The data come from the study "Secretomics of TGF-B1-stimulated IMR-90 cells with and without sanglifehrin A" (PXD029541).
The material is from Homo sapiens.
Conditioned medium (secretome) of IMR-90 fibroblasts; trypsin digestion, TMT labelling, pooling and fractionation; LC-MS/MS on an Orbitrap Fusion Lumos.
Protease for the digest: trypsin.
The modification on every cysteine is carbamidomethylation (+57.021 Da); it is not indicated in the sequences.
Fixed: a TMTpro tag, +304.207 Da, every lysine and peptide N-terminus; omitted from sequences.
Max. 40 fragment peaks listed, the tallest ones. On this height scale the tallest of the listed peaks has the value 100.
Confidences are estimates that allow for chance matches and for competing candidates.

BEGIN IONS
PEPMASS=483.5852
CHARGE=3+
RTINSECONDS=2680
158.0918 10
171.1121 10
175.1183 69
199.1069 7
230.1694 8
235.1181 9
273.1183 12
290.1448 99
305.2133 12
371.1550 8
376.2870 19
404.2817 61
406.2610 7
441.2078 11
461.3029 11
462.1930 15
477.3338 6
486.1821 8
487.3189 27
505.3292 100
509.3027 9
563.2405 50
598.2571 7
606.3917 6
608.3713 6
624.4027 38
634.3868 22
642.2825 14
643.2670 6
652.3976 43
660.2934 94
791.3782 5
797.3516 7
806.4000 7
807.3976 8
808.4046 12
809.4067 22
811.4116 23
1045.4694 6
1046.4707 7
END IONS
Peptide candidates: {"VTFHPTGDDR": "almost certain, 99%"}
Molecular formula: C57[13C]7H98N16[15N]2O20; Calculated monoisotopic mass: 1447.7380 Da; Mass error: -2.9 ppm; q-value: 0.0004; Protein: Collagen alpha-1(XII) chain (COL12A1, Q99715); Protein's organism: Homo sapiens; Order not fixed by the main ion series: G7-D8
Peaks accounted for: {"158.09": "y1-NH3+", "171.11": "internal-PT-CO", "175.12": "y1+", "199.11": "internal-PT", "235.12": "internal-HP", "273.12": "y2-NH3+", "290.14": "y2+", "305.21": "cleaved tag", "371.16": "internal-PTGD", "376.29": "a1+", "404.28": "b1+", "462.19": "y4+", "477.33": "a2+", "486.18": "internal-PTGDD", "487.32": "b2-H2O+", "505.33": "b2+", "563.24": "y5+", "624.40": "a3+", "634.39": "b3-H2O+", "642.28": "y6-H2O+", "643.27": "y6-NH3+", "652.40": "b3+", "660.29": "y6+", "797.35": "y7+", "1045.47": "y9+", "1046.47": "y9+ isotope"}